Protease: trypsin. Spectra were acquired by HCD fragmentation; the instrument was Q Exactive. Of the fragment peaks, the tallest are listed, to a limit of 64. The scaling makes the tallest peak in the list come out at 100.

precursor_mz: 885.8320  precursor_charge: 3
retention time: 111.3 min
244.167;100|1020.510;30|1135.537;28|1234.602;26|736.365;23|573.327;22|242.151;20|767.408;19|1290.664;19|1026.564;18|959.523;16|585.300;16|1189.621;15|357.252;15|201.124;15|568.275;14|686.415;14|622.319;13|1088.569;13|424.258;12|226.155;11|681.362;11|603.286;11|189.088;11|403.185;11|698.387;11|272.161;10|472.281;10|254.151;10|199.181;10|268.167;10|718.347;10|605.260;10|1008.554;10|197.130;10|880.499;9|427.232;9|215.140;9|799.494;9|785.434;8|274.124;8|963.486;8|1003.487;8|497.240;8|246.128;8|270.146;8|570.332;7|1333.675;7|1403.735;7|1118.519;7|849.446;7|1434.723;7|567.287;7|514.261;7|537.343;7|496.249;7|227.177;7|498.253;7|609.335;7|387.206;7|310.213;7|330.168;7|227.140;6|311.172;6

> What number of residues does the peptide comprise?
25 residues long.

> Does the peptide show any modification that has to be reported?
Reportable modification: yes; carbamidomethylation on C18.

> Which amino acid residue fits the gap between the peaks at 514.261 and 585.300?
The difference is 71.039, which corresponds to alanine (A), residue mass 71.037.

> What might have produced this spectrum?
SALQNAISIAGILLTTEC[Carbamidomethyl]IITDIPK, high

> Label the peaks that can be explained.
  197.130 int(LT-H2O)
  199.181 int(IL-CO)
  201.124 int(IS)
  215.140 int(LT)
  226.155 y2-H2O
  227.140 y2-NH3
  227.177 int(IL)
  242.151 int(LQ)
  244.167 y2
  246.128 int(C[Carbamidomethyl]I-CO)
  254.151 b3-H2O
  272.161 b3
  274.124 int(C[Carbamidomethyl]I)
  330.168 int(ITD)
  357.252 y3
  387.206 int(C[Carbamidomethyl]II)
  427.232 int(ALQN)
  472.281 y4
  496.249 b5-H2O
  497.240 b5-NH3
  514.261 b5
  567.287 b6-H2O
  568.275 b6-NH3
  573.327 y5
  585.300 b6
  681.362 b7-NH3
  686.415 y6
  698.387 b7
  767.408 b8-H2O
  799.494 y7
  880.499 b9-H2O
  959.523 y8
  1008.554 b11-H2O
  1026.564 b11
  1088.569 y9
  1189.621 y10
  1290.664 y11
  1403.735 y12
Probable co-eluting peptide: TSVDINDFFAITVVDGNLNTSSTAR (3+), giving b2 189.088, b4 403.185, y6 622.319, y7 736.365, y8 849.446, y9 963.486, y10 1020.510, y11 1135.537, y12 1234.602, y13 1333.675, y14 1434.723